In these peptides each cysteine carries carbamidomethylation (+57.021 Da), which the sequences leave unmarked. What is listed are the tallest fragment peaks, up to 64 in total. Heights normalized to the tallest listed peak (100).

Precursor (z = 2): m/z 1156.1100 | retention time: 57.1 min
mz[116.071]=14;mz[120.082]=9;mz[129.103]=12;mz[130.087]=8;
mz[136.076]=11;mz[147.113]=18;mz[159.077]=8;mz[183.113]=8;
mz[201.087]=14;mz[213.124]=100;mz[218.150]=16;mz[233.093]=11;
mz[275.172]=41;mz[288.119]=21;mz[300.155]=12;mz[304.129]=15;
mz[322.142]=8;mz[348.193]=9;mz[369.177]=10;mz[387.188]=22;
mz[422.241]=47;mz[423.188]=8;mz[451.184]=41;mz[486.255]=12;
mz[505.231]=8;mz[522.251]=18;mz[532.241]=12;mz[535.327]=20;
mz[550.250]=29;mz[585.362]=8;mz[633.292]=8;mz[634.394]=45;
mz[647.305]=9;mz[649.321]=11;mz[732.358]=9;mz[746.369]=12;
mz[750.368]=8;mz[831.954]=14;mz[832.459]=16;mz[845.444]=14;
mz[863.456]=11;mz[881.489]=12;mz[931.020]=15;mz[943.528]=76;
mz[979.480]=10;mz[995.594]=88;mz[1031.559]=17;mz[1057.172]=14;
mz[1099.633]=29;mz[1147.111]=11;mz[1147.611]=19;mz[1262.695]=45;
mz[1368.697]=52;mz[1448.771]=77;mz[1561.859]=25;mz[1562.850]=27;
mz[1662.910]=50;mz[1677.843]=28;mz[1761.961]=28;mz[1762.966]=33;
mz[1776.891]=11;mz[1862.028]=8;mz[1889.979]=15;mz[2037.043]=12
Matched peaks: y1 +K (147.113), y2 +A (218.150), y3 +G (275.172), y4 +F (422.241), y5 +L (535.327), y6 +V (634.394), y9 +PPD (943.528), y10 +R (1099.633), y11 +Y (1262.695), y12 +W (1448.771), y13 +L (1561.859), y14 +T (1662.910), y14(2+) (831.954), y15 +V (1761.961), y15(2+) (881.489), y16(2+) +V (931.020), b3 +YSA (322.142), b4 +E (451.184), b5 +V (550.250), b6 +V (649.321), b7 +T (750.368), b8 +L (863.456), b11 +WYR (1368.697), b14 +PPD (1677.843), b15 +V (1776.891), b16 +L (1889.979), b17 +F (2037.043), y1-H2O (129.103), y1-NH3 (130.087), b2-H2O (233.093), b3-H2O (304.129), b5-H2O (532.241), b7-H2O (732.358), b8-H2O (845.444), a4 (423.188), precursor-H2O(2+) (1147.111), precursor-NH3(2+) (1147.611), int SA (159.077), int AE (201.087), int SAE (288.119), int AEV (300.155), int SAEV (387.188), immonium F (120.082), immonium Y (136.076), y14(2+) 13C (832.459), y13 13C (1562.850), y15 13C (1762.966)
Peptide call: YSAEVVTLWYRPPDVLFGAK (confidence 99%)
PTMs: none
Calculated mass: 2310.2049 Da
Bond coverage: 15 of 19
Source protein: Cyclin-dependent kinase 5 (CDK5, Q00535)
Species: Homo sapiens

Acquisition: The sample under study is from Homo sapiens. For these spectra the fragmentation method was HCD.